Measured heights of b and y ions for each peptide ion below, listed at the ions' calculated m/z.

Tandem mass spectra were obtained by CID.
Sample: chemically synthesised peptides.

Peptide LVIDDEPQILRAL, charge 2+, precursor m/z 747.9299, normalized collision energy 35
213.160	1	b2
326.244	6	b3
357.237	2	y6^2
359.240	45	y3
405.763	1	y7^2
441.271	7	b4
470.285	3	y8^2
472.324	47	y4
527.798	5	y9^2
556.298	8	b5
585.408	16	y5
641.854	51	y11^2
646.864	64	b11^2
682.383	100	b12^2
685.340	32	b6
691.388	16	y12^2
713.467	6	y6
782.393	2	b7
810.520	83	y7
910.452	10	b8
939.562	21	y8
1023.536	30	b9
1054.589	17	y9
1136.620	36	b10
1169.616	29	y10
1282.700	17	y11
1292.721	4	b11

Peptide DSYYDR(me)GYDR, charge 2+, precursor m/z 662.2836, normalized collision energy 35
340.677	32	y5^2
453.209	1	y3
479.723	1	y7^2
510.231	7	y4
561.254	2	y8^2
604.770	100	y9^2
644.220	9	b5
680.347	1	y5
814.337	1	b6
1034.421	7	b8
1149.448	24	b9

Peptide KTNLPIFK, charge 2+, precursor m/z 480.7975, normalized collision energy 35
147.113	7	y1
230.150	3	b2
294.181	20	y2
407.265	3	y3
416.750	5	y7^2
457.277	9	b4
504.318	29	y4
554.330	2	b5
617.402	7	y5
667.414	25	b6
731.445	36	y6
814.482	37	b7
832.493	100	y7